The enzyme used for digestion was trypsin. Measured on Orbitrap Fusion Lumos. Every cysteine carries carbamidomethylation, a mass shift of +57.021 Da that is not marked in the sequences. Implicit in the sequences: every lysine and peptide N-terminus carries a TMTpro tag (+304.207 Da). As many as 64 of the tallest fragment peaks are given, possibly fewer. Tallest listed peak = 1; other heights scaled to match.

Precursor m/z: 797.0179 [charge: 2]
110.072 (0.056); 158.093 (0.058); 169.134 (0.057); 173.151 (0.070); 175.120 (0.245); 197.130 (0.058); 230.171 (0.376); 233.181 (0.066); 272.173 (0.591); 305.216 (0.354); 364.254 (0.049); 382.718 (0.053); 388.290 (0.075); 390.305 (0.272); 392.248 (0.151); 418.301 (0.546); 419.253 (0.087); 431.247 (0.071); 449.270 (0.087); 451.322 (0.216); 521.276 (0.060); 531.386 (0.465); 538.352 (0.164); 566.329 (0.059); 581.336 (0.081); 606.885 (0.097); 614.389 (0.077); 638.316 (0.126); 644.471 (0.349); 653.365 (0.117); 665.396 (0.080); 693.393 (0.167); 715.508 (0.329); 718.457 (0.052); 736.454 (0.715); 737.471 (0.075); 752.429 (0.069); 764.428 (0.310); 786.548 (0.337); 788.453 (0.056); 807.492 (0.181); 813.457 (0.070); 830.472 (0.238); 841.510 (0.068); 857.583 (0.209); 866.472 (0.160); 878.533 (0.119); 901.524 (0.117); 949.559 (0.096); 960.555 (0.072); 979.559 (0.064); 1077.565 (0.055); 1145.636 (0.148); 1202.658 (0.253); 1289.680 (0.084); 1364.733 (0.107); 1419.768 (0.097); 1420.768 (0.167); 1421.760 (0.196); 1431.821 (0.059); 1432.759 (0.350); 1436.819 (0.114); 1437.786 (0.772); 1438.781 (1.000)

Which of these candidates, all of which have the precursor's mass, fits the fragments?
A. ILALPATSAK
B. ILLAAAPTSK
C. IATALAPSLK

The answer is B, ILLAAAPTSK. Matched b and y fragment ions: 5 for A, 12 for B and 2 for C.

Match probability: 99%
Labelled peaks:
305.216: whole tag
390.305: a1
418.301: b1
451.322: y1
531.386: b2
538.352: y2
644.471: b3
715.508: b4
736.454: y4
786.548: b5
807.492: y5
857.583: b6
878.533: y6
949.559: y7
Probably mixed in: NFSVNLYK, charge 2, m/z 796.97; its peaks: b2 566.329, y2 614.389, b3 653.365, b4 752.429, y4 841.510, b5 866.472, b6 979.559